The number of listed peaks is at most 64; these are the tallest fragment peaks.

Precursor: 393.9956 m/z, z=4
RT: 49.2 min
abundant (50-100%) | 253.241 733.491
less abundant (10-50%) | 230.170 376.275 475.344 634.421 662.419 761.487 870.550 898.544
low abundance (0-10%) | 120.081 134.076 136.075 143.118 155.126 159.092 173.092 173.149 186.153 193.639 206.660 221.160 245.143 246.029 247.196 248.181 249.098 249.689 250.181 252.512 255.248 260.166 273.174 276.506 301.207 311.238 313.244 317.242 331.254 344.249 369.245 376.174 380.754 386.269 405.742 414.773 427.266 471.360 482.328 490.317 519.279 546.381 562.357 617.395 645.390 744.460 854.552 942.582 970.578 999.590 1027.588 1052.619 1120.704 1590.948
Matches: {"[+229.1629]-RLYVHEAVK[+229.1629]": "very strong, 99%"}
Mods: a TMT 6/10/11-plex tag on the N-terminus and a TMT 6/10/11-plex tag on K9 | Error: -1.3 ppm | Bonds covered: 8 of 8 | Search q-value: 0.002 | Protein: Plectin (PLEC, Q15149) | Position in protein: 3543-3551 | Species: Homo sapiens | Neutral mass: 1571.953 Da | Peptide ends: one end was not made by the enzyme | Order not shown by the fragments: none
Peaks accounted for: 136.075 [imm Y], 193.639 [b1 2+], 230.170 [cleaved tag], 250.181 [b2 2+], 376.275 [y1], 386.269 [b1], 471.360 [a2], 475.344 [y2], 482.328 [b2-NH3], 546.381 [y3], 634.421 [a3], 645.390 [b3-NH3], 662.419 [b3], 733.491 [a4], 744.460 [b4-NH3], 761.487 [b4], 870.550 [a5], 898.544 [b5], 999.590 [a6], 1027.588 [b6]

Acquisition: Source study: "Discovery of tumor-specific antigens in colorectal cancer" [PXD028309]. The sample analysed here came from Homo sapiens. Recorded for this sample: material: colon tissue (tumor and matched normal adjacent tissue); clinical group: colorectal cancer patient; extract: MHC class I immunoprecipitation (W6/32); tmt channels: normal adjacent tissue (126) and tumor (127N). Peptides were generated by digestion with trypsin. Spectra from Orbitrap Exploris 480.